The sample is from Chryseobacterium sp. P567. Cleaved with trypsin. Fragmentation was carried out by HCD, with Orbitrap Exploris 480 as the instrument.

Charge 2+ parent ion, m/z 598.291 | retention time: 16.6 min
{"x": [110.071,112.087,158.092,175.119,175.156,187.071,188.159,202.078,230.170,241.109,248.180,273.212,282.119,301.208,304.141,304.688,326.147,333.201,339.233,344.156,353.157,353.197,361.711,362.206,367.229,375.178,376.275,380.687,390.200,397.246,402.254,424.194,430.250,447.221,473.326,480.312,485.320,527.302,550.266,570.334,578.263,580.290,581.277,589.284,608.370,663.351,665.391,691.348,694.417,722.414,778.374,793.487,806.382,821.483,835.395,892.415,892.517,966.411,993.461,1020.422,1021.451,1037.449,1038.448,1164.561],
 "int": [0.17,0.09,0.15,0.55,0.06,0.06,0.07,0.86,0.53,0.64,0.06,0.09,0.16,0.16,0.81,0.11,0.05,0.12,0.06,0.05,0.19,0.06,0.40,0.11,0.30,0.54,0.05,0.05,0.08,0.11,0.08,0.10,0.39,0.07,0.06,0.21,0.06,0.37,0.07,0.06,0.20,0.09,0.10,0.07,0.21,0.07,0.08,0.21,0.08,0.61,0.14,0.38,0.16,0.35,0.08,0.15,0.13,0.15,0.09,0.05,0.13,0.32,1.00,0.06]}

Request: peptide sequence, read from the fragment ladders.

Since the precursor at m/z 598.291 has charge 2+, its neutral mass is 1194.567 Da.

b ladder as read from the N-terminus, with a proton (1.007) as the base:
b1 390.200: +389.193 = C(+57.02) with the terminal +229.16
b2 447.221: +57.021 = G
b3 578.263: +131.042 = M
b4 691.348: +113.085 = L/I
b5 778.374: +87.026 = S
b6 835.395: +57.021 = G
b7 892.415: +57.020 = G
b8 1021.451: +129.036 = E
Last b ion to MH+ minus water: 156.11 = R

For the matched peptide, (tmt)-C(cam)GMLSGGER, the calculated mass is 1194.569 Da. The steps do not tell L from I, so the letters chosen there are not shown by the ladders.

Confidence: high, 99%
Marked peaks:
y(1)	175.12
y(7)++	375.18
y(8)	806.38
b(1)	390.20
b(2)	447.22
b(3)	578.26
b(4)	691.35
b(5)	778.37
b(6)	835.40
b(7)	892.42
b(8)	1021.45
y(1)-NH3	158.09
y(3)-NH3	344.16
a(1)	362.21
a(3)	550.27
a(4)	663.35
a(8)	993.46
parent-H2O++	589.28
imm. R-NH3	112.09
intact tag	230.17